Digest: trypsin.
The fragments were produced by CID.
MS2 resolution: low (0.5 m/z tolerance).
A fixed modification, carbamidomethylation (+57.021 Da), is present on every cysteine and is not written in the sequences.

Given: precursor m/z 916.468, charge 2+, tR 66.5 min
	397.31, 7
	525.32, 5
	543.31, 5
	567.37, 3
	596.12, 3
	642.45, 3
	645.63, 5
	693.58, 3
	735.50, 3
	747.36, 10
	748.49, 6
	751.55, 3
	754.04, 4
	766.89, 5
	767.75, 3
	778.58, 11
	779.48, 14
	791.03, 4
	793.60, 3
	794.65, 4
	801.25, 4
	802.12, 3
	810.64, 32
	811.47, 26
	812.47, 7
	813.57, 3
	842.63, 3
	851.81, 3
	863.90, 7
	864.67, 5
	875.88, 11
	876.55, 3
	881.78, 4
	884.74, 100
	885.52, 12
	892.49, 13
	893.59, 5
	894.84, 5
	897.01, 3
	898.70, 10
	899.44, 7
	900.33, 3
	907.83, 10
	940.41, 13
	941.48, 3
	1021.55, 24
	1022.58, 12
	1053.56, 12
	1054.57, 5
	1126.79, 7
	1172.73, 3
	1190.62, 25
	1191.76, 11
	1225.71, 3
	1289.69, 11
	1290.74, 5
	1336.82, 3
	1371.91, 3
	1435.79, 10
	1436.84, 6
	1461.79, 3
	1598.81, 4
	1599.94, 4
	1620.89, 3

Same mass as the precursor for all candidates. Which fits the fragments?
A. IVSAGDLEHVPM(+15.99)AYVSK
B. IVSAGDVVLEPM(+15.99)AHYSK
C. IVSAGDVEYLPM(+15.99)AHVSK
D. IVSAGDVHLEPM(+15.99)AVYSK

Option D, IVSAGDVHLEPM(+15.99)AVYSK. b and y ions with a match: 11 for A, 12 for B, 11 for C and 20 for D.

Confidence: almost certain
Interpreted peaks: 810.64 -> y15²⁺, 811.47 -> y7, 1190.62 -> y10, 1021.55 -> b10, 779.48 -> b8, 892.49 -> b9, 940.41 -> y8, 1053.56 -> y9, 1022.58 -> b10+i, 1191.76 -> y10+i, 1289.69 -> y11, 1435.79 -> b14, 907.83 -> precursor-H2O²⁺, 397.31 -> y3, 812.47 -> y7+i, 1436.84 -> b14+i, 543.31 -> b6, 893.59 -> b9+i, 766.89 -> y14²⁺, 525.32 -> b6-H2O, 1054.57 -> y9+i, 1290.74 -> y11+i, 1598.81 -> b15, 1599.94 -> b15+i, 1461.79 -> y13, 941.48 -> y8+i, 642.45 -> b7, 1336.82 -> b13, 567.37 -> y5, 1172.73 -> y10-H2O